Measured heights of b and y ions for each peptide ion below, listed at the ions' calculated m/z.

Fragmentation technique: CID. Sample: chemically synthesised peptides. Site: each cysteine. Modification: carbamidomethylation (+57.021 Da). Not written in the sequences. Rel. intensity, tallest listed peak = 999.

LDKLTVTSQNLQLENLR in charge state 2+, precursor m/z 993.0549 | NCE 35
288.203	7	y2
357.213	30	b3
402.246	89	y3
470.297	120	b4
500.283	2	y8^2+
531.289	133	y4
564.312	2	y9^2+
571.345	67	b5
607.343	6	b11^2+
607.828	6	y10^2+
644.373	227	y5
658.352	14	y11^2+
670.413	189	b6
671.372	47	b12^2+
758.410	13	y13^2+
771.461	90	b7
772.431	267	y6
792.436	4	b14^2+
814.952	9	y14^2+
849.457	5	b15^2+
858.493	48	b8
878.999	451	y15^2+
885.515	139	y7
905.999	4	b16^2+
936.513	46	y16^2+
986.552	4	b9
999.558	171	y8
1100.595	60	b10
1127.617	201	y9
1213.679	112	b11
1214.649	500	y10
1315.696	999	y11
1341.737	114	b12
1414.765	282	y12
1454.821	93	b13
1515.812	374	y13
1583.864	88	b14
1628.897	105	y14
1697.907	23	b15
1756.992	1	y15
1810.991	45	b16

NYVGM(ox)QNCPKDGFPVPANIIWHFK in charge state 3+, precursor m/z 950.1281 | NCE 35
278.114	29	b2
294.181	11	y2
309.163	7	y4^2+
365.705	15	y5^2+
377.182	88	b3
422.247	14	y6^2+
431.240	74	y3
434.203	39	b4
479.269	15	y7^2+
563.314	1	y9^2+
581.239	28	b5
612.848	25	y10^2+
617.319	107	y4
661.374	291	y11^2+
662.276	103	b11^2+
690.787	194	b12^2+
709.297	51	b6
730.404	209	y5
734.909	59	y12^2+
763.419	153	y13^2+
764.321	233	b13^2+
812.848	63	b14^2+
823.340	106	b7
843.488	209	y6
862.382	334	b15^2+
933.507	470	y16^2+
957.531	71	y7
983.371	122	b8
1003.448	35	b18^2+
1013.522	92	y17^2+
1028.568	53	y8
1059.990	38	b19^2+
1070.543	126	y18^2+
1116.532	56	b20^2+
1125.620	999	y9
1134.573	41	y19^2+
1208.090	76	y20^2+
1208.519	171	b10
1224.689	71	y10
1278.102	63	b22^2+
1321.742	401	y11
1323.546	173	b11
1351.636	75	b23^2+
1380.567	43	b12
1468.810	27	y12
1525.831	37	y13
1527.635	203	b13
1640.858	8	y14
1723.757	41	b15
1768.953	5	y15
1820.809	2	b16

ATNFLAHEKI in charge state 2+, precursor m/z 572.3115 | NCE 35
173.092	45	b2
260.197	143	y2
287.135	113	b3
299.171	9	y5^2+
378.195	4	b7^2+
389.239	236	y3
429.248	35	y7^2+
434.203	280	b4
442.717	15	b8^2+
486.269	770	y8^2+
506.764	999	b9^2+
526.298	453	y4
536.793	343	y9^2+
547.287	193	b5
597.336	581	y5
618.325	104	b6
710.420	531	y6
755.383	298	b7
857.488	305	y7
884.426	427	b8
971.531	227	y8
1012.521	98	b9
1072.579	3	y9

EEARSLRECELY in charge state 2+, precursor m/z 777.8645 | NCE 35
259.092	3	b2
295.165	11	y2
330.130	2	b3
343.677	5	b6^2+
421.728	21	b7^2+
424.208	2	y3
435.195	2	y6^2+
486.231	56	b4
486.249	56	b8^2+
535.253	8	y8^2+
566.264	28	b9^2+
573.263	8	b5
584.238	11	y4
613.303	33	y9^2+
648.822	999	y10^2+
686.347	13	b6
687.328	155	b11^2+
713.281	203	y5
713.343	203	y11^2+
842.448	15	b7
869.382	19	y6
971.490	4	b8
982.466	22	y7
1069.498	72	y8
1131.521	1	b9
1225.599	28	y9
1260.564	1	b10
1296.636	1	y10
1373.648	1	b11

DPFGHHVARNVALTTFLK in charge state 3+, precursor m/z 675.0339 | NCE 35
204.136	6	y3^2+
213.087	11	b2
260.197	44	y2
305.184	3	y5^2+
346.151	9	b6^2+
360.155	36	b3
361.726	14	y6^2+
395.685	12	b7^2+
397.245	29	y7^2+
407.265	42	y3
417.177	30	b4
431.204	16	b8^2+
508.313	67	y4
509.254	73	b9^2+
554.236	124	b5
566.276	92	b10^2+
581.851	153	y10^2+
609.361	201	y5
615.810	342	b11^2+
617.369	191	y11^2+
651.329	171	b12^2+
691.295	58	b6
707.871	91	b13^2+
722.445	119	y6
735.433	457	y13^2+
758.394	75	b14^2+
790.363	135	b7
793.482	237	y7
803.962	174	y14^2+
808.918	121	b15^2+
832.473	999	y15^2+
861.400	38	b8
882.452	184	b16^2+
892.550	30	y8
906.007	298	y16^2+
938.995	239	b17^2+
954.534	20	y17^2+
1006.593	28	y9
1017.501	12	b9
1131.544	14	b10
1162.694	8	y10
1233.731	2	y11
1414.734	5	b13

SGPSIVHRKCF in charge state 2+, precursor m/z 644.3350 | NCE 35
242.114	13	b3
326.117	179	y2
442.230	110	b5
454.212	191	y3
480.266	63	y7^2+
481.780	239	b9^2+
523.782	36	y8^2+
541.298	147	b6
561.795	684	b10^2+
572.308	999	y9^2+
600.819	250	y10^2+
610.313	434	y4
678.357	65	b7
747.372	794	y5
834.458	136	b8
846.440	842	y6
959.524	77	y7
962.553	369	b9
1046.556	123	y8
1143.609	15	y9

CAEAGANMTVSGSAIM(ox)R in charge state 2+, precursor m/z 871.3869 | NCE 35
322.154	45	y2
361.118	86	b3
432.155	54	b4
435.238	59	y3
469.242	9	y9^2+
489.176	29	b5
506.276	93	y4
534.762	15	y10^2+
560.213	75	b6
591.784	6	y11^2+
593.308	94	y5
627.302	6	y12^2+
650.329	328	y6
655.813	41	y13^2+
674.256	63	b7
691.332	21	y14^2+
737.361	999	y7
755.853	147	y15^2+
791.372	29	y16^2+
805.297	184	b8
836.429	294	y8
906.344	82	b9
937.477	390	y9
1005.413	278	b10
1068.518	198	y10
1092.445	140	b11
1149.466	49	b12
1182.561	394	y11
1236.498	94	b13
1253.598	115	y12
1307.536	43	b14
1310.619	356	y13
1381.656	199	y14
1420.620	65	b15
1510.699	43	y15
1567.655	63	b16

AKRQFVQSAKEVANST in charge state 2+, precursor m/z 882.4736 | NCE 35
321.140	21	y3
356.240	44	b3
392.178	19	y4
410.214	16	y8^2+
473.267	20	b8^2+
484.299	53	b4
491.246	34	y5
508.785	24	b9^2+
567.293	14	y11^2+
572.833	103	b10^2+
620.289	50	y6
631.367	144	b5
637.354	199	b11^2+
686.888	927	b12^2+
704.857	29	y13^2+
722.407	861	b13^2+
730.436	487	b6
748.384	236	y7
779.428	828	b14^2+
782.908	164	y14^2+
819.421	97	y8
822.944	999	b15^2+
846.955	57	y15^2+
858.494	390	b7
906.453	115	y9
945.526	110	b8
1016.564	425	b9
1034.511	96	y10
1133.580	54	y11
1144.659	607	b10
1273.701	309	b11
1280.648	23	y12
1372.770	127	b12
1408.707	33	y13
1443.807	71	b13
1557.850	4	b14
1564.808	5	y14